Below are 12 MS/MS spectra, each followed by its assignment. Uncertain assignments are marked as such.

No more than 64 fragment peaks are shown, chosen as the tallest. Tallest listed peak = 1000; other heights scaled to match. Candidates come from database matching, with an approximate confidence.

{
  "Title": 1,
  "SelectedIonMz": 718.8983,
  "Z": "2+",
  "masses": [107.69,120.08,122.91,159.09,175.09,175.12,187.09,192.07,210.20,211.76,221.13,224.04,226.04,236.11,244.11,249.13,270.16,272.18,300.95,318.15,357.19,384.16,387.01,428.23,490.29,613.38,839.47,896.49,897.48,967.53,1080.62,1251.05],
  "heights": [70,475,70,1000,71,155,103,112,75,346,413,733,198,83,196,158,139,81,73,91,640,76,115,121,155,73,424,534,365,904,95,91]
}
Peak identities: 159.09 = Imm-W, 175.12 = y1, 244.11 = int. GW, 357.19 = b3, 428.23 = int. GWLA, 613.38 = y5, 839.47 = y7, 896.49 = y8, 967.53 = y9, 1080.62 = y10
Call: IGWLAGPEPVIER (0.99)
Chemical formula: C67H105N17O18 | Precursor mass error: -0.2 ppm | Cleavages seen: 6 of 12

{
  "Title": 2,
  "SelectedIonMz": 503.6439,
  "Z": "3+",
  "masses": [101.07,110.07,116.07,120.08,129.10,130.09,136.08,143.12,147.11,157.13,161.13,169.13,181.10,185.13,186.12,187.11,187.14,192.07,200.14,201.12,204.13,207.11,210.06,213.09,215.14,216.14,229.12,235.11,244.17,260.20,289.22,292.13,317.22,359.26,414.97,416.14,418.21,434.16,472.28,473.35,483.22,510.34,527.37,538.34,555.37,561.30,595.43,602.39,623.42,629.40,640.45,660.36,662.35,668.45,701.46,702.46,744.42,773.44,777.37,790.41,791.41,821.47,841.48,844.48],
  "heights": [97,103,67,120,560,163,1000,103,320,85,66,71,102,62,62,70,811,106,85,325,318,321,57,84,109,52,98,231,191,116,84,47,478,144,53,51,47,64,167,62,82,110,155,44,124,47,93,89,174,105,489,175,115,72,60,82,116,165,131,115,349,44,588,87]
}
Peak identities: 101.07 = Imm-Q, 129.10 = b2++, 130.09 = y1-NH3, 147.11 = y1, 260.20 = y2, 359.26 = y3, 483.22 = int. PDNGV, 527.37 = a5, 555.37 = b5, 629.40 = y6, 640.45 = a6, 668.45 = b6, 744.42 = y7, 841.48 = y8
Call: KKQGILPDNGVVLK (0.99)
Chemical formula: C68H121N19O19 | Precursor mass error: +0.8 ppm | Cleavages seen: 8 of 13

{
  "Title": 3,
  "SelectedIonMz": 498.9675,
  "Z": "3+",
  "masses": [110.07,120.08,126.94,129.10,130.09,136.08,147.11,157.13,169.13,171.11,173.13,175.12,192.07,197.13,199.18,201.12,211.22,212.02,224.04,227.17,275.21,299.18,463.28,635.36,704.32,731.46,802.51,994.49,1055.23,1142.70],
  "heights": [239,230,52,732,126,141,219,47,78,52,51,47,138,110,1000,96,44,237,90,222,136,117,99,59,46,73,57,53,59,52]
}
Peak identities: 110.07 = Imm-H, 129.10 = y1-H2O, 130.09 = y1-NH3, 147.11 = y1, 173.13 = int. IS-CO, 199.18 = a2, 201.12 = int. IS, 227.17 = b2, 275.21 = y2, 731.46 = y6, 802.51 = y7
Call: LIISEHALETIKK (0.90)
Chemical formula: C68H119N17O20 | Precursor mass error: -0.7 ppm | Cleavages seen: 5 of 12

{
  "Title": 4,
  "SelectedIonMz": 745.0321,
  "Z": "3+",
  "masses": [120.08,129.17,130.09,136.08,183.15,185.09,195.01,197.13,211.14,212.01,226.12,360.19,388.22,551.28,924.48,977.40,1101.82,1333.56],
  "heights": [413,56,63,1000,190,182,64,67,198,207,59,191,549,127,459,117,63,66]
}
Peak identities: 120.08 = Imm-F, 130.09 = y1-NH3, 136.08 = Imm-Y, 183.15 = int. PI-CO, 185.09 = int. PS, 211.14 = int. PI, 226.12 = b2, 388.22 = y4, 551.28 = y5, 924.48 = y8, 977.40 = b8-NH3
Call: PQENNTFYITTPIYYPSGK (0.60)

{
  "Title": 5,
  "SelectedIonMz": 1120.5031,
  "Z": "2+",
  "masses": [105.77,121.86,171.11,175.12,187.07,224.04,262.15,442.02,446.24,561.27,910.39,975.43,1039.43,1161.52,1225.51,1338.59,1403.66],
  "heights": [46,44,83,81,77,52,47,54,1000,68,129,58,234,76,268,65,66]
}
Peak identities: 171.11 = b2, 175.12 = y1, 187.07 = int. GE, 262.15 = y2, 446.24 = y4, 561.27 = y5, 910.39 = y8, 975.43 = y9-CH4SO, 1039.43 = y9, 1161.52 = y10-CH4SO, 1225.51 = y10, 1338.59 = y11
Call: GLGEMNATQLWETTM[+15.9949]DPSSR (0.90)
Chemical formula: C92H146N26O35S2 | Precursor mass error: +1.4 ppm | Cleavages seen: 9 of 19

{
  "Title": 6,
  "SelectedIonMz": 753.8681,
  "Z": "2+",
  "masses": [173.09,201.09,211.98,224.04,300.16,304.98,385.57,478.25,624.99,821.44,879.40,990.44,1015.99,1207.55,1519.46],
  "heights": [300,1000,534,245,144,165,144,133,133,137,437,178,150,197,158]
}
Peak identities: 173.09 = a2, 201.09 = b2, 300.16 = b3, 478.25 = y4, 879.40 = y8, 990.44 = y9-NH3
Call: AEVSLQGTDQTTEK (0.90)
Chemical formula: C61H103N17O27 | Precursor mass error: +0.5 ppm | Cleavages seen: 4 of 13

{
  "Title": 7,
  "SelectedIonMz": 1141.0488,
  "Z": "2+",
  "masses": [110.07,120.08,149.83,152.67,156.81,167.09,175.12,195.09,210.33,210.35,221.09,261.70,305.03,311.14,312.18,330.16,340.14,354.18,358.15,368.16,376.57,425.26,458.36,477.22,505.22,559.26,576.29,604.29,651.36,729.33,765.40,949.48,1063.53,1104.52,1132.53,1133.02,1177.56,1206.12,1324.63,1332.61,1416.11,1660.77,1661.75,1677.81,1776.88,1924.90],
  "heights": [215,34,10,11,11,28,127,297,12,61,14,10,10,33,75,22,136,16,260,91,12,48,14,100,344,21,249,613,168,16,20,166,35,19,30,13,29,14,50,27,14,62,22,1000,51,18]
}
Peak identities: 110.07 = Imm-H, 120.08 = Imm-F, 167.09 = a2, 175.12 = y1, 195.09 = b2, 221.09 = int. GY, 311.14 = int. YF, 312.18 = y2, 330.16 = a3, 340.14 = b3-H2O, 354.18 = int. PQQ, 358.15 = b3, 368.16 = int. GYF, 425.26 = y3, 477.22 = a4, 505.22 = b4, 576.29 = a5, 604.29 = b5, 651.36 = y5, 729.33 = int. PQQFNN, 765.40 = y6, 949.48 = y8, 1063.53 = y9, 1104.52 = b9, 1132.53 = precursor-NH3++, 1324.63 = y11, 1332.61 = b11, 1660.77 = y14-NH3, 1677.81 = y14, 1776.88 = y15
Call: HGYFVPQQFNNPSNPEIHR (0.99)
Chemical formula: C103H145N31O29 | Precursor mass error: +0.3 ppm | Cleavages seen: 13 of 18

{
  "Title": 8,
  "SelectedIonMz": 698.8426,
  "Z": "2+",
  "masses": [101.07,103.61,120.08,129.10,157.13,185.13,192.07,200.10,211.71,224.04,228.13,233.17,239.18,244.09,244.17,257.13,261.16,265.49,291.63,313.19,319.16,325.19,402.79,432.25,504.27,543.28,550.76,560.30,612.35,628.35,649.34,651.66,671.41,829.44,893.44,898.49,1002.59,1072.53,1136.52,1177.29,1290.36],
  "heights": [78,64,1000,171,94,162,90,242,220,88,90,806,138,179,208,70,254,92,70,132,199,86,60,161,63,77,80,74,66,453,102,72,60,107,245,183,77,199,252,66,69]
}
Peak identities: 101.07 = Imm-Q, 120.08 = Imm-F, 129.10 = y1-H2O, 228.13 = int. LN, 233.17 = a2, 244.09 = int. NE, 261.16 = b2, 319.16 = y3, 432.25 = y4, 543.28 = y5-NH3, 560.30 = y5, 829.44 = y8-CH4SO, 893.44 = y8, 1072.53 = y10-CH4SO, 1136.52 = y10
Call: FLNESM[+15.9949]VQLGDK (0.90)
Chemical formula: C60H97N15O21S | Precursor mass error: +0.2 ppm | Cleavages seen: 5 of 11

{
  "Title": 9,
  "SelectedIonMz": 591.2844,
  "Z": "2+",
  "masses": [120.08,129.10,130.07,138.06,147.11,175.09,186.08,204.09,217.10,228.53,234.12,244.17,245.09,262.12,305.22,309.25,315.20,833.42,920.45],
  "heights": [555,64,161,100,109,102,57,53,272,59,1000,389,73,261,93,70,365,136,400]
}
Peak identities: 120.08 = Imm-F, 129.10 = y1-H2O, 147.11 = y1, 234.12 = a2, 244.17 = y2, 245.09 = b2-NH3, 262.12 = b2, 315.20 = y3, 833.42 = y8, 920.45 = y9
Call: NFSSC[+71.0371]SAVAPK (0.90)

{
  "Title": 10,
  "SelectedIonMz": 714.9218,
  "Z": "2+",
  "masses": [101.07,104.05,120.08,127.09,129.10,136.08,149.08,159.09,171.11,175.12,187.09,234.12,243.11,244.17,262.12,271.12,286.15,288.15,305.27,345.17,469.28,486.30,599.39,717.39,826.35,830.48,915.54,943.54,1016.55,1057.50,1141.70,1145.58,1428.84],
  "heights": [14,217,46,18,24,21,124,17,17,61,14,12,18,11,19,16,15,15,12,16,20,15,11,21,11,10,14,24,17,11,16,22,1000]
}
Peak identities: 101.07 = Imm-Q, 104.05 = Imm-M, 175.12 = y1, 271.12 = b2-NH3, 288.15 = b2, 469.28 = y4-NH3, 486.30 = y4, 599.39 = y5, 943.54 = b8, 1141.70 = y10, 1428.84 = precursor
Call: MRQSLTLIPTLR (0.90)
Chemical formula: C62H113N19O17S | Precursor mass error: +0.6 ppm | Cleavages seen: 4 of 11

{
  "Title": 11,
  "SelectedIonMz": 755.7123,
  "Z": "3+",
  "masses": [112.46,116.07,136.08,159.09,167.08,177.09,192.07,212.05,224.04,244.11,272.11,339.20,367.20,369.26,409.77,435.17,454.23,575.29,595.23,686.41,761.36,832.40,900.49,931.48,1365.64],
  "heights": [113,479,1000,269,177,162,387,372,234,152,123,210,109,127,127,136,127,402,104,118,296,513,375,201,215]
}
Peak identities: 900.49 = b8, 1365.64 = y11
Call: QVQAFVQVIKDM[+15.9949]LDQENPF (0.60)

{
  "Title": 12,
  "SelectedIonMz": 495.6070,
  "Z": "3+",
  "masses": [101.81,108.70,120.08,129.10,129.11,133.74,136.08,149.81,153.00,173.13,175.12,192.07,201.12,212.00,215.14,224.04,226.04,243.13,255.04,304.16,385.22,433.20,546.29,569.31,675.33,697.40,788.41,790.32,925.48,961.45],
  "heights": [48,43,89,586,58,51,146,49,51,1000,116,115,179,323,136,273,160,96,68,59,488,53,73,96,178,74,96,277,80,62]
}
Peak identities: 129.11 = a1, 175.12 = y1, 304.16 = y2, 385.22 = b3, 433.20 = y3, 546.29 = y4, 569.31 = b5, 675.33 = y5, 697.40 = b6, 788.41 = y6
Call: RIDPSKLELEER (0.99)
Chemical formula: C63H109N19O22 | Precursor mass error: -0.2 ppm | Cleavages seen: 8 of 11

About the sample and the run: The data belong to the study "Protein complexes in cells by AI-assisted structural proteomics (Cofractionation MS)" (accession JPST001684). The analysed material came from Bacillus subtilis subsp. subtilis str. 168. Cleaved with trypsin. Data were collected on Q Exactive.